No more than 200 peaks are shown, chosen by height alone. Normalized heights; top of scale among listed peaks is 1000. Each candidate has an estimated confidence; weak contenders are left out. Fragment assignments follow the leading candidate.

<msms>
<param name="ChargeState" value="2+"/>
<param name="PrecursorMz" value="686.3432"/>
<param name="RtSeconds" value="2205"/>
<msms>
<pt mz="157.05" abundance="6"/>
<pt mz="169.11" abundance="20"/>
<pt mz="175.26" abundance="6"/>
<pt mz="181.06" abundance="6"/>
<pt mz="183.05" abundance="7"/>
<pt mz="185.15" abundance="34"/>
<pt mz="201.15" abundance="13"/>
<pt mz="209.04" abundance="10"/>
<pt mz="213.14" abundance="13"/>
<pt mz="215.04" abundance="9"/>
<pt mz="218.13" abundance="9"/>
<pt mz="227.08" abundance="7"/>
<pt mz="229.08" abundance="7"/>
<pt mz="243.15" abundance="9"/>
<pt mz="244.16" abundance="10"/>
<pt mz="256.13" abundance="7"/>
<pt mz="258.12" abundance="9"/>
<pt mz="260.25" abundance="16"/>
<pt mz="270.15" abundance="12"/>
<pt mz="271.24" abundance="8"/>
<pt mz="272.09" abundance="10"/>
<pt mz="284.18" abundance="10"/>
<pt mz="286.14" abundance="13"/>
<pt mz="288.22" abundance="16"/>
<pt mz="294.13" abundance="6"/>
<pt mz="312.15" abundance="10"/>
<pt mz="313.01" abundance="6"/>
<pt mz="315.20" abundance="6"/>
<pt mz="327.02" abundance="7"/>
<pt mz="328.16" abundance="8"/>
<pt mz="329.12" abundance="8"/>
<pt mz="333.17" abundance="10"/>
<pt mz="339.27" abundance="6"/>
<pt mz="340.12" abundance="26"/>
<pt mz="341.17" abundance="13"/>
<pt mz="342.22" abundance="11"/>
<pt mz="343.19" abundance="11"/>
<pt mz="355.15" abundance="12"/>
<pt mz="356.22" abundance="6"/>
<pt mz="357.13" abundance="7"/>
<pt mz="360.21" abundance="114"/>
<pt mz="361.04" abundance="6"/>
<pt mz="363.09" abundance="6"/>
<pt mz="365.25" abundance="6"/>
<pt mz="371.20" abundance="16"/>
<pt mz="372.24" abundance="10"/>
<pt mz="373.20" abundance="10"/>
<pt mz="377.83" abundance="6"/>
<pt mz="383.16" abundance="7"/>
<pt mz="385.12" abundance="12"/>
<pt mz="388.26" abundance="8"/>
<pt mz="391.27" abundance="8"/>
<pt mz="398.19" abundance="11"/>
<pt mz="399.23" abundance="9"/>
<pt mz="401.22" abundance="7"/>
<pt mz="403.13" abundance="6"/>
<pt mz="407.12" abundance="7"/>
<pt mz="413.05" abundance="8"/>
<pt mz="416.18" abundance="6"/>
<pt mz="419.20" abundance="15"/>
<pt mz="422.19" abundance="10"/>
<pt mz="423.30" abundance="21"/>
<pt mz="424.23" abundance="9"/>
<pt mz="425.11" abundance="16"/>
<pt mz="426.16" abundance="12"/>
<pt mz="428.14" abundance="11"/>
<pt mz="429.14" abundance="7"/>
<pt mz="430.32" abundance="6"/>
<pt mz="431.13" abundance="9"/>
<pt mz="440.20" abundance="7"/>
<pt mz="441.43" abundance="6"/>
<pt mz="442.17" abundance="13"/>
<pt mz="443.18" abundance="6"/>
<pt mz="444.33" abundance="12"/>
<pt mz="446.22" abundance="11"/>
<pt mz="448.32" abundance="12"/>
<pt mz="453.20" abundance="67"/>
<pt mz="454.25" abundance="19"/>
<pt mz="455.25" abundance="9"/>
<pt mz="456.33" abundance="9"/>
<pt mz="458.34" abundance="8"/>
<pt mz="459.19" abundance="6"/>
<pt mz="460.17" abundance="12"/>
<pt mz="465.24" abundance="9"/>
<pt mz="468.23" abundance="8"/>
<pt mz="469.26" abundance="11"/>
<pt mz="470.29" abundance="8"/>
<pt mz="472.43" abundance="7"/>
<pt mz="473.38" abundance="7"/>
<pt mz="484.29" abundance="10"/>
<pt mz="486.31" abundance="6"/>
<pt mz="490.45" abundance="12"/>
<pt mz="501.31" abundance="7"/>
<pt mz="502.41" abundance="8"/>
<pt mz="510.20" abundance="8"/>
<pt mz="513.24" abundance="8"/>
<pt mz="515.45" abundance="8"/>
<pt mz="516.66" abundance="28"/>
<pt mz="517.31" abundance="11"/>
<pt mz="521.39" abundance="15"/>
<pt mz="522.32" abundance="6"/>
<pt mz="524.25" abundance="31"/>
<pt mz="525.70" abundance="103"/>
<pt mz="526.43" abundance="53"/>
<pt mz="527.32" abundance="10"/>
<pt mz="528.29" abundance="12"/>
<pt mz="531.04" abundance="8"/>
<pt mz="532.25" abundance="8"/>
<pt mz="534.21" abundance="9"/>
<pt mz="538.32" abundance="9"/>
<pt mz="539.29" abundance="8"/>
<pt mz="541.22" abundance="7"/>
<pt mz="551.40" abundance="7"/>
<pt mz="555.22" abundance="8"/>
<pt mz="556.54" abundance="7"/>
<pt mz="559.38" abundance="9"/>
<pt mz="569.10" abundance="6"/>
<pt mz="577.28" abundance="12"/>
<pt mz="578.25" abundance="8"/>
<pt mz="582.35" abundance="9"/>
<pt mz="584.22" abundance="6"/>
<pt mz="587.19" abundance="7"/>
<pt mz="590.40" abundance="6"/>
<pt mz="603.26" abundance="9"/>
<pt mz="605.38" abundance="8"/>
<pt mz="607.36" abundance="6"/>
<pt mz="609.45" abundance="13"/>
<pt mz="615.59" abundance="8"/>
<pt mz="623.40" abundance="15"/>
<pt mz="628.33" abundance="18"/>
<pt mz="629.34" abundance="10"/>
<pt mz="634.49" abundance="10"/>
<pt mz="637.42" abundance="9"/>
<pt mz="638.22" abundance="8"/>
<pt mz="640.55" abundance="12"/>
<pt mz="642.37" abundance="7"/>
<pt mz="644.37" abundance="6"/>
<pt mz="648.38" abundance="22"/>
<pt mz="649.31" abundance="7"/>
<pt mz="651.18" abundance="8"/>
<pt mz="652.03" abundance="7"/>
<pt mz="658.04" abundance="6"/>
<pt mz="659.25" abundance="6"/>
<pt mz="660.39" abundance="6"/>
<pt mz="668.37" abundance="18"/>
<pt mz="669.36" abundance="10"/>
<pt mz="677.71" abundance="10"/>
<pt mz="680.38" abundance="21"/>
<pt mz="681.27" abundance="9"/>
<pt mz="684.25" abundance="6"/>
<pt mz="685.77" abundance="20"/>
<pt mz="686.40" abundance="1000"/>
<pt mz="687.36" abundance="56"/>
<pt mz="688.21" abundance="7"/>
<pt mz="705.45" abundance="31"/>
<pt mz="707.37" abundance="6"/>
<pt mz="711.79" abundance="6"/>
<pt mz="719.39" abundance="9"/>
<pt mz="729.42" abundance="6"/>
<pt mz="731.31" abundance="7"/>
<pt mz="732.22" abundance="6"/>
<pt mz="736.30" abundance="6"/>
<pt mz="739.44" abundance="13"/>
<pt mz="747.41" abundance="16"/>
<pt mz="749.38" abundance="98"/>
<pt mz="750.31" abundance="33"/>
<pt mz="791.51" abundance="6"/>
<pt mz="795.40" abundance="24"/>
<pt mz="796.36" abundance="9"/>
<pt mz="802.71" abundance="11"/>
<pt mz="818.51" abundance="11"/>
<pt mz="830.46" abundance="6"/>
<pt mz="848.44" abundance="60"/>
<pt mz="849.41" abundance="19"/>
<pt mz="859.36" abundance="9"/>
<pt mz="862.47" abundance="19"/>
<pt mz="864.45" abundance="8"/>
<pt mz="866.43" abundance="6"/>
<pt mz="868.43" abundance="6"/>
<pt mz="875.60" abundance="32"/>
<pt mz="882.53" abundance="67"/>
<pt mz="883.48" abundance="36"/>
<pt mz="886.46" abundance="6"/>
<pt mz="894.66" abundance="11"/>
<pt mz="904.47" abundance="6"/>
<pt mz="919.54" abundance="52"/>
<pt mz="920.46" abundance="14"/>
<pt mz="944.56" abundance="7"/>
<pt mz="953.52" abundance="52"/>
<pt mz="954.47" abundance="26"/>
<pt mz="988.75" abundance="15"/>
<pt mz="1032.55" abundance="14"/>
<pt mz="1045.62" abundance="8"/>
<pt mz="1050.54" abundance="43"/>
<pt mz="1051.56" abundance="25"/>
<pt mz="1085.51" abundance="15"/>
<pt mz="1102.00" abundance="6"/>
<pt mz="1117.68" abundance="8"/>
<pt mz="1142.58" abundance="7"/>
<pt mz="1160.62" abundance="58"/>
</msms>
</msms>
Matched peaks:
181.06,a2+
209.04,b2+
260.25,y2+
294.13,a3+
391.27,a4+
401.22,b4-H2O+
419.20,b4+
423.30,y3+
490.45,b5+
525.70,y10++
538.32,y4+
559.38,b6-H2O+
577.28,b6+
609.45,y5+
680.38,y6+
681.27,y6+ 13C
795.40,y7+
796.36,y7+ 13C
864.45,y8-H2O+
882.53,y8+
883.48,y8+ 13C
953.52,y9+
954.47,y9+ 13C
1050.54,y10+
1051.56,y10+ 13C
Peptide candidates:
1. (-17.03)-QPIPASDAADYLK - secure, 99%
Modified residues: cyclisation to pyroglutamate on the N-terminus | Chemical formula: C62H94N14O21 | Intensity explained: 15% | Bonds covered: 10 of 12 | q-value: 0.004 | Neutral mass: 1370.672 Da

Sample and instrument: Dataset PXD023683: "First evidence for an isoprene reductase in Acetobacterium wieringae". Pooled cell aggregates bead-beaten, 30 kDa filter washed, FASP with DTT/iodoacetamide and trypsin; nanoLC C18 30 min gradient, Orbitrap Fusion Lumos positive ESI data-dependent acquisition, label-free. Experimental condition: organism: enrichment culture (Acetobacterium wieringae and Comamonas sp.); material: cells; medium: H2/bicarbonate minimal medium; treatment: no isoprene; time: 10 days. The proteins had been digested by trypsin. Fragmentation was carried out by HCD, with Orbitrap Fusion Lumos as the instrument. MS2 resolution: low (0.5 m/z tolerance).